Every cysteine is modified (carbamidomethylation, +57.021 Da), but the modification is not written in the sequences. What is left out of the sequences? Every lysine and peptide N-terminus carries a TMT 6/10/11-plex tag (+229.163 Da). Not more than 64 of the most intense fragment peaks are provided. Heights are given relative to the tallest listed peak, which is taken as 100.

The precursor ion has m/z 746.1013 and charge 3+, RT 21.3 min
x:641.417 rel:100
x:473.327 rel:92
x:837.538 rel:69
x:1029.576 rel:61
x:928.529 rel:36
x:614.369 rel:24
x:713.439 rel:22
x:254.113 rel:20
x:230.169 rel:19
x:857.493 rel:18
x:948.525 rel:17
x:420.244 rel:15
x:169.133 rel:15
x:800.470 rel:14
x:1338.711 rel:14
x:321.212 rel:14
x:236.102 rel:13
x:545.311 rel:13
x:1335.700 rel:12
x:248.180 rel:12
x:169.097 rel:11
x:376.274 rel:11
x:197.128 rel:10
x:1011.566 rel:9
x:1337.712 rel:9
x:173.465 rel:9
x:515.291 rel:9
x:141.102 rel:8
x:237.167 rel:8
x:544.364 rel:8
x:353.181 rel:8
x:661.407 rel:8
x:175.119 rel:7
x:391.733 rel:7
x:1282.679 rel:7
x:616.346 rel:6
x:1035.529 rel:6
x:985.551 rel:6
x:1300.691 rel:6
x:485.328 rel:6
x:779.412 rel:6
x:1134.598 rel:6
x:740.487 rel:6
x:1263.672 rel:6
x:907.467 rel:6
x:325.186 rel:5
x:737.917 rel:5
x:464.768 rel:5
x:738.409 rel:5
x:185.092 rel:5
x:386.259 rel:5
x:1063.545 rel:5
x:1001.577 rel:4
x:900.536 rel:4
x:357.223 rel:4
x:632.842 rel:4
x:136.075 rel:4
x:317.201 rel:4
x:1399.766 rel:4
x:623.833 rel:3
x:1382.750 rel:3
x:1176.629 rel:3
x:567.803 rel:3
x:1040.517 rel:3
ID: GVVEVSGATPSSVPVPAPK
Conf.: 0.99
Runners-up: n/a
Modified residues: only the fixed ones
Mass error: -2.7 ppm
Source protein: Coronin (CTHT_0070970, G0SFI7)
Neutral mass: 2235.282 Da
Fragment assignments: y1 = 376.274 | y2 = 473.327 | y2++ = 237.167 | y3 = 544.364 | y4 = 641.417 | y4++ = 321.212 | y5 = 740.487 | y6 = 837.538 | b2 = 386.259 | b3 = 485.328 | b4 = 614.369 | b5 = 713.439 | b6 = 800.470 | b7 = 857.493 | b8 = 928.529 | b9 = 1029.576 | b12 = 1300.691 | b13 = 1399.766 | b9-H2O = 1011.566 | b12-H2O = 1282.679 | a8 = 900.536 | a9 = 1001.577 | int. PA-CO = 141.102 | int. PA = 169.097 | int. VP-CO = 169.133 | int. PS = 185.092 | int. VP = 197.128 | tag ion = 230.169

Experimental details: Organism(s): Thermochaetoides thermophila. Sample conditions: strain: CGMCC 3.17990; material: mycelium; medium: CCM medium; time: 3 days growth; temperature: 30, 50 and 55 °C mixed in one TMT set; fraction: 11. For digestion, trypsin was used. Fragmentation: HCD; instrument: Q Exactive Plus.